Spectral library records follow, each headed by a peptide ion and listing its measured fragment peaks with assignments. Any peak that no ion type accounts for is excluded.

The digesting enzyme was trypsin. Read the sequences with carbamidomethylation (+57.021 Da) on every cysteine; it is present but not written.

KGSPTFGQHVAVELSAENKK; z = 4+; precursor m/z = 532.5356
101.0712	143	immonium Q
102.0554	293	immonium E
110.0716	374	immonium H
120.0810	470	immonium F
129.1023	999	y1-H2O
130.0864	310	y1-NH3
147.1129	568	y1
275.2076	99	y2
338.6845	170	y6^2
389.2507	165	y3
395.2264	99	y7^2
470.7343	397	b9^2
518.2938	209	y4
520.2698	423	b10^2
555.7876	954	b11^2
589.3294	429	y5
605.3230	476	b12^2
661.3334	135	b13-NH3^2
669.8434	550	b13^2
676.3621	733	y6
789.4443	114	y7
803.4056	232	b8
940.4618	109	b9
Confidence: near certain, 99%